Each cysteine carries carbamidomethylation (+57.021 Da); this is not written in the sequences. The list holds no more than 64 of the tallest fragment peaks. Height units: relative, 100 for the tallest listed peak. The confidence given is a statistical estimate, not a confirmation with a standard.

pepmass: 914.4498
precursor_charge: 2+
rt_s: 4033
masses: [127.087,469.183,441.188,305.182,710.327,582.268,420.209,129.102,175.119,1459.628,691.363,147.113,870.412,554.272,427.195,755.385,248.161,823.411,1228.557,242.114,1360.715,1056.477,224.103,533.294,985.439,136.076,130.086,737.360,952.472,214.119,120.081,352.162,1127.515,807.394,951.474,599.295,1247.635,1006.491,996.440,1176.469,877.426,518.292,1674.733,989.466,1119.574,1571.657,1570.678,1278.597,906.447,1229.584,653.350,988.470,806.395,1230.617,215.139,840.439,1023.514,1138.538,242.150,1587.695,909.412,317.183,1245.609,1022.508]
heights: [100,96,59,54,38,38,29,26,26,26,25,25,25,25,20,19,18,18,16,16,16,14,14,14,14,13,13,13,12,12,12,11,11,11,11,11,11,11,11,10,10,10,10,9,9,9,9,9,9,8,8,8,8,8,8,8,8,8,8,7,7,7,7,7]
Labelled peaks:
m/z 147.113: y1
m/z 248.161: y2
m/z 305.182: y3
m/z 420.209: y4
m/z 533.294: y5
m/z 691.363: y7
m/z 806.395: y8
m/z 877.426: y9
m/z 469.183: b4
m/z 582.268: b5
m/z 710.327: b6
m/z 823.411: b7
m/z 951.474: b8
m/z 1022.508: b9
m/z 129.102: y1-H2O
m/z 130.086: y1-NH3
m/z 441.188: a4
m/z 554.272: a5
m/z 136.076: imm Y
m/z 952.472: b8 isotope
m/z 1023.514: b9 isotope
Best hit: [Gln->pyro-Glu]-QGYHLQLQADGTIDGTK [99%]
Modified residues: cyclisation to pyroglutamate on the N-terminus; Elemental formula: C79H122N22O28; Error: +2.8 ppm; Share of listed intensity explained: 48%; Bond coverage: 12 of 16; From protein: Fibroblast growth factor 13 (FGF13, Q92913); Residues: 77-93; Species: Homo sapiens; Measured neutral mass: 1826.885 Da

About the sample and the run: The sample was sourced from Homo sapiens. Conditions of this sample: clinical group: histologically normal; time: fetal; material: brain; extract: basic reversed-phase peptide fractionation; method: basic reversed-phase fractionation, LTQ Orbitrap Elite; fraction: 03. Cleaved with trypsin. Dissociation method: HCD.